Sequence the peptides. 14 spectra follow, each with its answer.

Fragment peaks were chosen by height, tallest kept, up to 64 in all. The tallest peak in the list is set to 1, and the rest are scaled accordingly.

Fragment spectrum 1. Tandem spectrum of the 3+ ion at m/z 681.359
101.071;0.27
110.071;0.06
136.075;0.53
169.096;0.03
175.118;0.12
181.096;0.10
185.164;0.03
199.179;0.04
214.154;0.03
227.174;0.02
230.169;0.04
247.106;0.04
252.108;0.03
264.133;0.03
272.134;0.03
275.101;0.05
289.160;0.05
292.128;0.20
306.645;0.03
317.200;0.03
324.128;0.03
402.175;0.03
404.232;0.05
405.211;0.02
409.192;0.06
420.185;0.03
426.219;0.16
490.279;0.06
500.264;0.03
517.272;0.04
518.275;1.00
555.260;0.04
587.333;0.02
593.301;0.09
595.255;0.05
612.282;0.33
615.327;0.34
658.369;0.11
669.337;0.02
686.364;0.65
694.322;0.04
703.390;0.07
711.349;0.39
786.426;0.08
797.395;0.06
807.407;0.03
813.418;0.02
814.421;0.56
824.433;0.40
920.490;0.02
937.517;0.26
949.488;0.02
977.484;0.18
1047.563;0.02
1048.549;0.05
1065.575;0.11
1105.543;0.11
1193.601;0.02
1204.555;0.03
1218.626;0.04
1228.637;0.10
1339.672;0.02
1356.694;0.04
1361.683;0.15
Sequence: (+229.16)-SSNPAQYQIIVGEHNR
Reliability: 99%
Modifications: a TMT 6/10/11-plex tag on the N-terminus; Chemical formula: C85[13C]4H141N26[15N]O28; Monoisotopic mass: 2041.0544 Da; Backbone bonds with an ion: 15 of 15; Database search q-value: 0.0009
Fragment matches: 518.275 = b3 | 686.364 = b5 | 814.421 = b6 | 136.075 = Y immonium | 824.433 = y7 | 711.349 = y6 | 615.327 = b4 | 612.282 = y5 | 101.071 = Q immonium | 937.517 = y8 | 292.128 = internal QY | 977.484 = b7 | 426.219 = y3 | 175.118 = y1 | 658.369 = a5 | 1065.575 = y9 | 1105.543 = b8 | 1228.637 = y10 | 786.426 = a6 | 110.071 = H immonium | 490.279 = a3 | 797.395 = b6-NH3 | 409.192 = y3-NH3 | 289.160 = y2 | 1048.549 = y9-NH3 | 404.232 = b2 | 595.255 = y5-NH3 | 555.260 = y4 | 694.322 = y6-NH3 | 1218.626 = b9 | 1356.694 = y11 | 199.179 = internal II-CO | 230.169 = whole tag | 306.645 = y5++ | 264.133 = internal QY-CO | 807.407 = y7-NH3 | 272.134 = y2-NH3 | 500.264 = b3-H2O | 169.096 = internal PA | 420.185 = internal QYQ | 324.128 = internal GEH | 252.108 = internal HN | 317.200 = b1 | 1047.563 = y9-H2O | 587.333 = a4 | 1339.672 = y11-NH3 | 405.211 = internal YQI | 920.490 = y8-NH3 | 949.488 = a7 | 227.174 = internal II | 669.337 = b5-NH3

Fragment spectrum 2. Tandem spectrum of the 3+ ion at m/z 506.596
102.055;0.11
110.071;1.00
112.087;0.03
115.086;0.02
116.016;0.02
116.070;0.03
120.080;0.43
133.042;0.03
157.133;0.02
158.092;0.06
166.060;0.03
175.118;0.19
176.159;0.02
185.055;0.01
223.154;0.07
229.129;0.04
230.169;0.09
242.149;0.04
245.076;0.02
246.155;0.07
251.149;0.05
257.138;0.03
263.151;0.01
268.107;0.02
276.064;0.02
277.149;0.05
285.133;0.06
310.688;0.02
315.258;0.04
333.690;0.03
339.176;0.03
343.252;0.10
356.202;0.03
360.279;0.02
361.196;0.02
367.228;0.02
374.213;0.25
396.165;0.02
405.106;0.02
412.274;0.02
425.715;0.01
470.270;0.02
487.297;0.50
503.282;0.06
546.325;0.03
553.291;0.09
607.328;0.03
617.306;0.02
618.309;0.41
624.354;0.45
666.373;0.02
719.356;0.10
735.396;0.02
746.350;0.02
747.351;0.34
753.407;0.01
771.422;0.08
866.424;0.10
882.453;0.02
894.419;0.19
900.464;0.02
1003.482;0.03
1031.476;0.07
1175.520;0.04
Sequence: (+229.16)-IC(+57.02)DEFHIQAR
Reliability: 99%
Modifications: a TMT 6/10/11-plex tag on the N-terminus and carbamidomethylation on C2; Chemical formula: C63[13C]4H105N18[15N]O19S; Monoisotopic mass: 1516.7659 Da; Backbone bonds with an ion: 9 of 9; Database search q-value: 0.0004
Fragment matches: 110.071 = H immonium | 487.297 = y4 | 624.354 = y5 | 120.080 = F immonium | 618.309 = b3 | 747.351 = b4 | 374.213 = y3 | 894.419 = b5 | 175.118 = y1 | 102.055 = E immonium | 343.252 = b1 | 866.424 = a5 | 719.356 = a4 | 230.169 = whole tag | 771.422 = y6 | 223.154 = internal HI-CO | 1031.476 = b6 | 246.155 = y2 | 503.282 = b2 | 285.133 = internal FH | 158.092 = y1-NH3 | 251.149 = internal HI | 242.149 = internal IQ | 1175.520 = y9 | 315.258 = a1 | 229.129 = y2-NH3 | 112.087 = R-NH3 immonium | 1003.482 = a6 | 356.202 = y3-H2O | 133.042 = C(cam) immonium | 257.138 = internal FH-CO | 607.328 = y5-NH3 | 882.453 = y7-H2O | 276.064 = internal C(+57.02)D | 470.270 = y4-NH3 | 900.464 = y7 | 245.076 = internal DE | 405.106 = internal C(+57.02)DE

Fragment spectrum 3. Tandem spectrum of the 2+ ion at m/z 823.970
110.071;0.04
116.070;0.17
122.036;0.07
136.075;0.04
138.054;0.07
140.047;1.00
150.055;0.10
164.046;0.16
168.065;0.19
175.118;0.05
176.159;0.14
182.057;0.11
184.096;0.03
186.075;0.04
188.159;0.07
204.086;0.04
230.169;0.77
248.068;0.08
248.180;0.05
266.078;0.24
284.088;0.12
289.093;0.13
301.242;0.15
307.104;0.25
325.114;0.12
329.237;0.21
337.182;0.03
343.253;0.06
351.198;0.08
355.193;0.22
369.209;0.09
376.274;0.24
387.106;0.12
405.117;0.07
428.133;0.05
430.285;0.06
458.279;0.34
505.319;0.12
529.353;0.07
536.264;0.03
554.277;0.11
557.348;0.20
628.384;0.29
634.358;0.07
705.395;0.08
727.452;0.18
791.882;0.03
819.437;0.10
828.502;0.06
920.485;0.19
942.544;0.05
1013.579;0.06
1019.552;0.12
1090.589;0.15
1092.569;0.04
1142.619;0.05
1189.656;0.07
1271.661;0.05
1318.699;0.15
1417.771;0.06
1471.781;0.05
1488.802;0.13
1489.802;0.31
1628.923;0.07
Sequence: (+229.16)-VEVAVTNAEEK(+229.16)
Reliability: 99%
Modifications: a TMT 6/10/11-plex tag on the N-terminus and a TMT 6/10/11-plex tag on K11; Chemical formula: C66[13C]8H125N15[15N]2O24; Monoisotopic mass: 1645.9292 Da; Backbone bonds with an ion: 10 of 10; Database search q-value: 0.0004
Fragment matches: 230.169 = whole tag | 458.279 = b2 | 628.384 = b4 | 376.274 = y1 | 329.237 = b1 | 557.348 = b3 | 920.485 = y6 | 727.452 = b5 | 1090.589 = y8 | 301.242 = a1 | 1318.699 = y10 | 1019.552 = y7 | 505.319 = y2 | 819.437 = y5 | 705.395 = y4 | 1189.656 = y9 | 634.358 = y3 | 529.353 = a3 | 828.502 = b6 | 1013.579 = b8 | 430.285 = a2 | 1142.619 = b9 | 942.544 = b7 | 1271.661 = b10

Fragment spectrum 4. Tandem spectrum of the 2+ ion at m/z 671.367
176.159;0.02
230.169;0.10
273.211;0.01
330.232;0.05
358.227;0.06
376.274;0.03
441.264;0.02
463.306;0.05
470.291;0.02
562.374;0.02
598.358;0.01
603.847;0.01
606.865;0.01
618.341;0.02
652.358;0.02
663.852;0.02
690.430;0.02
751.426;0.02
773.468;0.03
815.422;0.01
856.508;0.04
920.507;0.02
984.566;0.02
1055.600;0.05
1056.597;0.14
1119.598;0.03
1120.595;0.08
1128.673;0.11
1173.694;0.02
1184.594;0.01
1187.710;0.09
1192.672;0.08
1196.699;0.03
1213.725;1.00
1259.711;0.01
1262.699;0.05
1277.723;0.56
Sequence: (+229.16)-QM(+15.99)M(+15.99)QVSK(+229.16)
Reliability: 90%
Modifications: a TMT 6/10/11-plex tag on the N-terminus, oxidation on M2, oxidation on M3 and a TMT 6/10/11-plex tag on K7; Chemical formula: C50[13C]8H102N12[15N]2O17S2; Monoisotopic mass: 1340.7198 Da; Backbone bonds with an ion: 5 of 6; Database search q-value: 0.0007
Fragment matches: 230.169 = whole tag | 358.227 = b1 | 330.232 = a1 | 463.306 = y2 | 376.274 = y1 | 773.468 = y5-CH4SO | 562.374 = y3 | 690.430 = y4 | 441.264 = b2-CH4SO | 920.507 = y6-CH4SO | 815.422 = b5-CH4SO

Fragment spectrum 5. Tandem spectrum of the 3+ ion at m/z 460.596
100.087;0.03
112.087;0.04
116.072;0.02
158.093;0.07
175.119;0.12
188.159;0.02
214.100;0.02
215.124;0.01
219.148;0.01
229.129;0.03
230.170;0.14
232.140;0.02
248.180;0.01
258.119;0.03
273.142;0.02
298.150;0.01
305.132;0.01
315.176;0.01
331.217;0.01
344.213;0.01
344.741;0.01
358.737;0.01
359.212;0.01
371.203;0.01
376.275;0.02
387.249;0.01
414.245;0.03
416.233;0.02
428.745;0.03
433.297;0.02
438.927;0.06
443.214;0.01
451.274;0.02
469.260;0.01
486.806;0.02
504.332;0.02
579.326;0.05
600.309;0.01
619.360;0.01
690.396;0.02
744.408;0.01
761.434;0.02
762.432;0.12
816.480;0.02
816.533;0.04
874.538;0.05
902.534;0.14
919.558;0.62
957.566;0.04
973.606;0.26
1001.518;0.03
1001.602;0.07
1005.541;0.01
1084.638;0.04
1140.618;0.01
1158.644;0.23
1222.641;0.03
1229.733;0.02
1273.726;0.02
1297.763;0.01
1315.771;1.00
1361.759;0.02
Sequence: (+229.16)-EK(+229.16)GEVM(+15.99)GR
Reliability: 90%
Modifications: a TMT 6/10/11-plex tag on the N-terminus, a TMT 6/10/11-plex tag on K2 and oxidation on M6; Chemical formula: C52[13C]8H104N14[15N]2O18S; Monoisotopic mass: 1378.7644 Da; Backbone bonds with an ion: 7 of 7; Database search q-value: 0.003
Fragment matches: 973.606 = a5 | 902.534 = b4 | 230.170 = whole tag | 175.119 = y1 | 1001.602 = b5 | 158.093 = y1-NH3 | 874.538 = a4 | 112.087 = R-NH3 immonium | 957.566 = y7-CH4SO | 1084.638 = b6-CH4SO | 414.245 = y4-CH4SO | 232.140 = y2 | 600.309 = y6-CH4SO | 359.212 = b1 | 358.737 = b2++ | 331.217 = a1 | 387.249 = b3++ | 315.176 = y3-CH4SO

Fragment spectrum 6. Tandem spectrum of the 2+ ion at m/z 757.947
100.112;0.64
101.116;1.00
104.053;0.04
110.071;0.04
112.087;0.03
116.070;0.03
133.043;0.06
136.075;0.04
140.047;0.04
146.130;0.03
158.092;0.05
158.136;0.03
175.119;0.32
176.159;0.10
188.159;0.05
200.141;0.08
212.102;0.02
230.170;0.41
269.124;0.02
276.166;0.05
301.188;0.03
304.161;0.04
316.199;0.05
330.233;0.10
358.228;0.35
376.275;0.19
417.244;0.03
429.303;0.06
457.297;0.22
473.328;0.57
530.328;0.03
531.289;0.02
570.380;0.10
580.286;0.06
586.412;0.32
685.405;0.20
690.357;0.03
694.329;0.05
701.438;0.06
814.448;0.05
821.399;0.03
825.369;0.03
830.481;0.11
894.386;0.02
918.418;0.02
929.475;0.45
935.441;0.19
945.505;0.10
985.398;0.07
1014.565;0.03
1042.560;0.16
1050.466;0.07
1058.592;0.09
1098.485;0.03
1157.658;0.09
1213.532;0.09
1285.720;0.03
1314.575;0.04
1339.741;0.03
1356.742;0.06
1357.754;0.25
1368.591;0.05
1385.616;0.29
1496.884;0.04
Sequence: (+229.16)-QVIDEDLPK(+229.16)
Reliability: 99%
Modifications: a TMT 6/10/11-plex tag on the N-terminus and a TMT 6/10/11-plex tag on K9; Chemical formula: C62[13C]8H117N13[15N]2O21; Monoisotopic mass: 1513.8758 Da; Backbone bonds with an ion: 8 of 8; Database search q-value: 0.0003
Fragment matches: 473.328 = y2 | 929.475 = b6 | 230.170 = whole tag | 358.228 = b1 | 586.412 = y3 | 457.297 = b2 | 685.405 = b4 | 376.275 = y1 | 1042.560 = b7 | 830.481 = y5 | 570.380 = b3 | 945.505 = y6 | 330.233 = a1 | 1058.592 = y7 | 1157.658 = y8 | 701.438 = y4 | 429.303 = a2 | 814.448 = b5 | 1014.565 = a7

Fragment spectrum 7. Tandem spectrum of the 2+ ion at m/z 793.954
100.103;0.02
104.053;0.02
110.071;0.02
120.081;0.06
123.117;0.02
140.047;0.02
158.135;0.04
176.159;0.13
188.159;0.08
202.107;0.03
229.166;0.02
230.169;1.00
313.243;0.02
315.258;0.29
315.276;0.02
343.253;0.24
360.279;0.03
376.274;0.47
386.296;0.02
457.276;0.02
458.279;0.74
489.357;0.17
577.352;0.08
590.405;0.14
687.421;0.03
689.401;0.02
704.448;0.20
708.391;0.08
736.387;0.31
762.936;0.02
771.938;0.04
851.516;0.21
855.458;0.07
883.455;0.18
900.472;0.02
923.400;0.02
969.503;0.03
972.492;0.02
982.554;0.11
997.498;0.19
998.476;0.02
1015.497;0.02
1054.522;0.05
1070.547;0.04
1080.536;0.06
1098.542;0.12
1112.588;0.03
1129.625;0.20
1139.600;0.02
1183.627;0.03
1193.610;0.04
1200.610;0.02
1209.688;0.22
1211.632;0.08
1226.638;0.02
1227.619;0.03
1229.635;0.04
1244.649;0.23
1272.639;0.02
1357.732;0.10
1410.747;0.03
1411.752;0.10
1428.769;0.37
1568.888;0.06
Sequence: (+229.16)-IDFMFNTLK(+229.16)
Reliability: 99%
Modifications: a TMT 6/10/11-plex tag on the N-terminus and a TMT 6/10/11-plex tag on K9; Chemical formula: C69[13C]8H121N13[15N]2O18S; Monoisotopic mass: 1585.8944 Da; Backbone bonds with an ion: 8 of 8; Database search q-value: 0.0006
Fragment matches: 230.169 = whole tag | 458.279 = b2 | 376.274 = y1 | 736.387 = b4 | 315.258 = a1 | 343.253 = b1 | 1244.649 = y8 | 851.516 = y5 | 704.448 = y4 | 1129.625 = y7 | 997.498 = b6 | 883.455 = b5 | 489.357 = y2 | 590.405 = y3 | 1098.542 = b7 | 982.554 = y6 | 577.352 = a3 | 1211.632 = b8 | 708.391 = a4 | 855.458 = a5 | 120.081 = F immonium | 1080.536 = b7-H2O | 1070.547 = a7 | 1193.610 = b8-H2O | 969.503 = a6 | 687.421 = y4-NH3 | 1183.627 = a8 | 1112.588 = y7-NH3 | 1227.619 = y8-NH3 | 1226.638 = y8-H2O | 104.053 = M immonium

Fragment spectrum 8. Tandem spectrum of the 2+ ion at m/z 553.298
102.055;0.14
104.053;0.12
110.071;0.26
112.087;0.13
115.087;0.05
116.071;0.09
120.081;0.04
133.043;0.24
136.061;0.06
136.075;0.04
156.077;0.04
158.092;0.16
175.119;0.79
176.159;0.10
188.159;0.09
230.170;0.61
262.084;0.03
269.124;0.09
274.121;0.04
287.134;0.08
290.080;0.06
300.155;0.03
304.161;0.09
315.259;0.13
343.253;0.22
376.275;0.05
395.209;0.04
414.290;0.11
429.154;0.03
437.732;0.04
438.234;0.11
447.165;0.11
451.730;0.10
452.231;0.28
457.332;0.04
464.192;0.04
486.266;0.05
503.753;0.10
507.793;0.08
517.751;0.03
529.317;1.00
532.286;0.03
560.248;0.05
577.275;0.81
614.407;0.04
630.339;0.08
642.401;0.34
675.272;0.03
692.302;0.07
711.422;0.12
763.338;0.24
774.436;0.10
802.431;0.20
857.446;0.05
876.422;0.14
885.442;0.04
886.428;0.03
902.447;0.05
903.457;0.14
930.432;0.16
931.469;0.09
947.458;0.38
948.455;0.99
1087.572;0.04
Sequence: (+229.16)-LADLC(+57.02)ER
Reliability: 99%
Modifications: a TMT 6/10/11-plex tag on the N-terminus and carbamidomethylation on C5; Chemical formula: C43[13C]4H81N12[15N]O15S; Monoisotopic mass: 1104.5800 Da; Backbone bonds with an ion: 6 of 6; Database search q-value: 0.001
Fragment matches: 529.317 = b3 | 577.275 = y4 | 175.119 = y1 | 230.170 = whole tag | 642.401 = b4 | 133.043 = C(cam) immonium | 763.338 = y6 | 343.253 = b1 | 802.431 = b5 | 158.092 = y1-NH3 | 102.055 = E immonium | 315.259 = a1 | 112.087 = R-NH3 immonium | 447.165 = y3-NH3 | 414.290 = b2 | 774.436 = a5 | 304.161 = y2 | 931.469 = b6 | 287.134 = y2-NH3 | 692.302 = y5 | 290.080 = internal C(+57.02)E | 560.248 = y4-NH3 | 464.192 = y3 | 274.121 = internal LC(+57.02) | 614.407 = a4 | 675.272 = y5-NH3 | 262.084 = internal C(+57.02)E-CO | 300.155 = internal ADL

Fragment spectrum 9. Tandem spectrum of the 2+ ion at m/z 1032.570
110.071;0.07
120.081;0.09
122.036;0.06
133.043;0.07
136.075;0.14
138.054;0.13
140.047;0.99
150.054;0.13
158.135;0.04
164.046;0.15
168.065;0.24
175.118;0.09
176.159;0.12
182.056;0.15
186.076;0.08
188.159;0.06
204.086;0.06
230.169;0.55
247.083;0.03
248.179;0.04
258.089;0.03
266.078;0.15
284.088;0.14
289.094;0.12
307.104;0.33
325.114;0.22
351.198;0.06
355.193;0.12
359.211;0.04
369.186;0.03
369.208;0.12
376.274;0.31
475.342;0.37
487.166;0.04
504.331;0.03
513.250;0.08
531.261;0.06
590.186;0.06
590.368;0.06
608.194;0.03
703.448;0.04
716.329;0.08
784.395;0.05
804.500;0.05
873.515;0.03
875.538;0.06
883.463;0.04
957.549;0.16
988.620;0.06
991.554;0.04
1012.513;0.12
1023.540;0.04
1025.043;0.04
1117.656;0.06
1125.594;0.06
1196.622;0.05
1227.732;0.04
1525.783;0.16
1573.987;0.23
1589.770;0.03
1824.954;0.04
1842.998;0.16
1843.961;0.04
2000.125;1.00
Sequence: (+42.01)-M(+15.99)EGDK(+229.16)VEIATLDVK(+229.16)
Reliability: 99%
Modifications: acetylation on the N-terminus, oxidation on M1, a TMT 6/10/11-plex tag on K5 and a TMT 6/10/11-plex tag on K14; Chemical formula: C84[13C]8H156N18[15N]2O30S; Monoisotopic mass: 2063.1226 Da; Backbone bonds with an ion: 10 of 13; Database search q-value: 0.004
Fragment matches: 230.169 = whole tag | 475.342 = y2 | 376.274 = y1 | 1573.987 = y10 | 1525.783 = b12-CH4SO | 1012.513 = b7-CH4SO | 1117.656 = y8 | 1125.594 = b8-CH4SO | 988.620 = y7 | 875.538 = y6 | 590.368 = y3 | 804.500 = y5 | 784.395 = b5-CH4SO | 703.448 = y4 | 883.463 = b6-CH4SO | 873.515 = y12++

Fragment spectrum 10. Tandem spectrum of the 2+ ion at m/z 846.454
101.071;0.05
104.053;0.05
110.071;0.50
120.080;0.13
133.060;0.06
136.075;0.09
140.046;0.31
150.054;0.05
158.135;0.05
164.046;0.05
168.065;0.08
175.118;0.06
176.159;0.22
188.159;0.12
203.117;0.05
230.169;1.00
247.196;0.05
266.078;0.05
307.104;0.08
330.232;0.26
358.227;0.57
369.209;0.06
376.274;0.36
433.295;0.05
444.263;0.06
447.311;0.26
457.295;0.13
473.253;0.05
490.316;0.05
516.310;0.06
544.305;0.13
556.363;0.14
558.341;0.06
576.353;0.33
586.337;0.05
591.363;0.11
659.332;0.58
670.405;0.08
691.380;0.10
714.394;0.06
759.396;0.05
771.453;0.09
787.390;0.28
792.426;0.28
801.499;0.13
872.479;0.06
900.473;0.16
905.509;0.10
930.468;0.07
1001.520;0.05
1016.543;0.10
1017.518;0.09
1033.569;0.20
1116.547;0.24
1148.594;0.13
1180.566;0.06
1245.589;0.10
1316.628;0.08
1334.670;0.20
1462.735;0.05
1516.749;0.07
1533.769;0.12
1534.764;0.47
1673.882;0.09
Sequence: (+229.16)-QWDQITDEAK(+229.16)
Reliability: 99%
Modifications: a TMT 6/10/11-plex tag on the N-terminus and a TMT 6/10/11-plex tag on K10; Chemical formula: C69[13C]8H120N16[15N]2O24; Monoisotopic mass: 1690.8932 Da; Backbone bonds with an ion: 9 of 9; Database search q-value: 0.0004
Fragment matches: 230.169 = whole tag | 659.332 = b3 | 358.227 = b1 | 376.274 = y1 | 576.353 = y3 | 792.426 = y5 | 787.390 = b4 | 330.232 = a1 | 447.311 = y2 | 1116.547 = b7 | 1334.670 = y9 | 1033.569 = y7 | 900.473 = b5 | 544.305 = b2 | 1148.594 = y8 | 1245.589 = b8 | 1016.543 = y7-NH3 | 905.509 = y6 | 691.380 = y4 | 1316.628 = b9 | 872.479 = a5 | 516.310 = a2 | 558.341 = y3-H2O | 759.396 = a4 | 1001.520 = b6 | 101.071 = Q immonium

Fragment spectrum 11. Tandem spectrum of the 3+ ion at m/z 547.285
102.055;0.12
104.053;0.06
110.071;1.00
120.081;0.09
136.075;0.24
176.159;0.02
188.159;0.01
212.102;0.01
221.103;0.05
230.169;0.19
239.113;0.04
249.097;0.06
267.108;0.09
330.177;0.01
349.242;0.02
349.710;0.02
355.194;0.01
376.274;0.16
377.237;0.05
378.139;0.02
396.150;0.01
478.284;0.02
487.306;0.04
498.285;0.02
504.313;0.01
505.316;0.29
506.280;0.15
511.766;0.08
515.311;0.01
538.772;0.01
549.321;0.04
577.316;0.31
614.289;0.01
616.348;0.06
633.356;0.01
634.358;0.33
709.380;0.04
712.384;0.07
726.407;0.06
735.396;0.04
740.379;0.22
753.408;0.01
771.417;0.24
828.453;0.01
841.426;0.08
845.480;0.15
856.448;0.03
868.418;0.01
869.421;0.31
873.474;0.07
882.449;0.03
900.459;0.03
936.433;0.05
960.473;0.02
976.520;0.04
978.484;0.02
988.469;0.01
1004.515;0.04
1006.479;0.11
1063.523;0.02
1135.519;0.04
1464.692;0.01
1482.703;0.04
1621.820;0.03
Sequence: (+229.16)-FEAYEHEEK(+229.16)
Reliability: 99%
Modifications: a TMT 6/10/11-plex tag on the N-terminus and a TMT 6/10/11-plex tag on K9; Chemical formula: C69[13C]8H112N14[15N]2O23; Monoisotopic mass: 1638.8295 Da; Backbone bonds with an ion: 8 of 8; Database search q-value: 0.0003
Fragment matches: 110.071 = H immonium | 634.358 = y3 | 869.421 = b5 | 577.316 = b3 | 505.316 = y2 | 771.417 = y4 | 136.075 = Y immonium | 740.379 = b4 | 230.169 = whole tag | 376.274 = y1 | 506.280 = b2 | 102.055 = E immonium | 1006.479 = b6 | 120.081 = F immonium | 267.108 = internal EH | 841.426 = a5 | 712.384 = a4 | 249.097 = internal EH-H2O | 616.348 = y3-H2O | 377.237 = b1 | 239.113 = internal EH-CO | 1135.519 = b7 | 549.321 = a3 | 487.306 = y2-H2O | 882.449 = y5-H2O | 900.459 = y5 | 978.484 = a6 | 478.284 = a2 | 378.139 = internal EHE-H2O | 349.242 = a1 | 1063.523 = y6 | 988.469 = b6-H2O | 753.408 = y4-H2O | 396.150 = internal EHE

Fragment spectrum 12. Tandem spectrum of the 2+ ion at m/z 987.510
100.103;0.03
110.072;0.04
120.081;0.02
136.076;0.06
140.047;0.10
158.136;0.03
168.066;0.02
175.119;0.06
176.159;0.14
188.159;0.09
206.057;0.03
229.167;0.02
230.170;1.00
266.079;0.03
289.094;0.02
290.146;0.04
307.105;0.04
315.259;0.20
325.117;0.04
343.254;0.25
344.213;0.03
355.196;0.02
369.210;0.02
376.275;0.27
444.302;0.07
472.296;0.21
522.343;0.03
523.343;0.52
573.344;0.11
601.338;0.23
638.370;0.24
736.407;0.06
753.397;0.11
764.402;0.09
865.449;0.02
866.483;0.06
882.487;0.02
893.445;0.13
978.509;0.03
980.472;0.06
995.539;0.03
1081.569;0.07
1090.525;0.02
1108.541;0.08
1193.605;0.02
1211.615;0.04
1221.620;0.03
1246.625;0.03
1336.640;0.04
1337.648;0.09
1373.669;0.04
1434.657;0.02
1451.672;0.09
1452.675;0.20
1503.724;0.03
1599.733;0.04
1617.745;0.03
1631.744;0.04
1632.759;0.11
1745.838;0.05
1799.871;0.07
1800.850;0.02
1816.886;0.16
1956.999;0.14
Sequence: (+229.16)-IEEYESQIDDFK(+229.16)
Reliability: 99%
Modifications: a TMT 6/10/11-plex tag on the N-terminus and a TMT 6/10/11-plex tag on K12; Chemical formula: C83[13C]8H138N16[15N]2O30; Monoisotopic mass: 1973.0035 Da; Backbone bonds with an ion: 11 of 11; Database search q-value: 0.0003
Fragment matches: 230.170 = whole tag | 523.343 = y2 | 376.275 = y1 | 343.254 = b1 | 638.370 = y3 | 601.338 = b3 | 472.296 = b2 | 315.259 = a1 | 893.445 = b5 | 573.344 = a3 | 753.397 = y4 | 1451.672 = b10 | 764.402 = b4 | 1108.541 = b7 | 1081.569 = y7 | 444.302 = a2 | 980.472 = b6 | 736.407 = a4 | 866.483 = y5 | 136.076 = Y immonium | 1373.669 = y9 | 1336.640 = b9 | 978.509 = precursor-H2O++ | 1221.620 = b8 | 865.449 = a5 | 1090.525 = b7-H2O | 120.081 = F immonium | 1434.657 = b10-NH3

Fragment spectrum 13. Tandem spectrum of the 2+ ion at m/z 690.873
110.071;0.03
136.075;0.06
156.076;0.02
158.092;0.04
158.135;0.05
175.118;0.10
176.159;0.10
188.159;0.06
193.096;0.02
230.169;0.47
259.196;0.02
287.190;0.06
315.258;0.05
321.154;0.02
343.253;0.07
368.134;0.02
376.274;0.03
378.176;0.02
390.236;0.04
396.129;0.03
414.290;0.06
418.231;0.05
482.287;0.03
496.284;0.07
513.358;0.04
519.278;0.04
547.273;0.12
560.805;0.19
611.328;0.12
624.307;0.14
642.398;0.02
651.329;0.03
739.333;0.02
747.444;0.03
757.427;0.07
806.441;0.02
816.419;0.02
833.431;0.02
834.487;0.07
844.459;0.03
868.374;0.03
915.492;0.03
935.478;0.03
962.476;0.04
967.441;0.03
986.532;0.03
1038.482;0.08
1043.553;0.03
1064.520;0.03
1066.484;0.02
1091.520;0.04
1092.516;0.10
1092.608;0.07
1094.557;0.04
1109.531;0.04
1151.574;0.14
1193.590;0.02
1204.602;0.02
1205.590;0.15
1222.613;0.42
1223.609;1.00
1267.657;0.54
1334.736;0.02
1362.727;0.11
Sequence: (+229.16)-LAVEDSAAGYR
Reliability: 99%
Modifications: a TMT 6/10/11-plex tag on the N-terminus; Chemical formula: C57[13C]4H98N15[15N]O20; Monoisotopic mass: 1379.7248 Da; Backbone bonds with an ion: 10 of 10; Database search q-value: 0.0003
Fragment matches: 230.169 = whole tag | 624.307 = y6 | 175.118 = y1 | 1038.482 = y10 | 343.253 = b1 | 757.427 = b5 | 414.290 = b2 | 136.075 = Y immonium | 315.258 = a1 | 513.358 = b3 | 158.092 = y1-NH3 | 844.459 = b6 | 967.441 = y9 | 1043.553 = b9 | 915.492 = b7 | 868.374 = y8 | 986.532 = b8 | 378.176 = y3-NH3 | 739.333 = y7 | 642.398 = b4 | 321.154 = y2-NH3

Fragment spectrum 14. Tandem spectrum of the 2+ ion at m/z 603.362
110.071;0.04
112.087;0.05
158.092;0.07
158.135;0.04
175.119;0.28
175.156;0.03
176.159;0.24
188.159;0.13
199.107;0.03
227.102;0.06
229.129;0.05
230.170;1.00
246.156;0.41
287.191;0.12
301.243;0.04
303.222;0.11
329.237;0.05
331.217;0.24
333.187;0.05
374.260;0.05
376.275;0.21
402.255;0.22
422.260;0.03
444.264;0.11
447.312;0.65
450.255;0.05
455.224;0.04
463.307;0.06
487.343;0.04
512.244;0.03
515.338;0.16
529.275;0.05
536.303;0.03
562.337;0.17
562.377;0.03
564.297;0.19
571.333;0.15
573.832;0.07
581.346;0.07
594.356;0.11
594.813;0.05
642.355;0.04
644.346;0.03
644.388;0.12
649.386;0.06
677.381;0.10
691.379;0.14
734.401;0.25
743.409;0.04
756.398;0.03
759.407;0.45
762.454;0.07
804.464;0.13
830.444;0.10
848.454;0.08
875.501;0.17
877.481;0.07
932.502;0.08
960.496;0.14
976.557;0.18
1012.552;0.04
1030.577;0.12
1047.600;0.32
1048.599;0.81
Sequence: (+229.16)-TALEDAK(+229.16)
Reliability: 99%
Modifications: a TMT 6/10/11-plex tag on the N-terminus and a TMT 6/10/11-plex tag on K7; Chemical formula: C47[13C]8H94N10[15N]2O17; Monoisotopic mass: 1204.7069 Da; Backbone bonds with an ion: 6 of 6; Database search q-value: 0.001
Fragment matches: 230.170 = whole tag | 447.312 = y2 | 759.407 = b5 | 331.217 = b1 | 402.255 = b2 | 376.275 = y1 | 875.501 = y6 | 562.337 = y3 | 515.338 = b3 | 691.379 = y4 | 804.464 = y5 | 594.356 = precursor-H2O++ | 303.222 = a1 | 830.444 = b6 | 374.260 = a2 | 487.343 = a3

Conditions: The sample was sourced from Nematostella vectensis. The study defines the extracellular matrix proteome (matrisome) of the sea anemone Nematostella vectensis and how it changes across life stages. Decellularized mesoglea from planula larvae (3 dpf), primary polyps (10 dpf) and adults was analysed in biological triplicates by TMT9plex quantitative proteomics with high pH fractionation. Cleaved with trypsin. For these measurements the instrument was Q Exactive.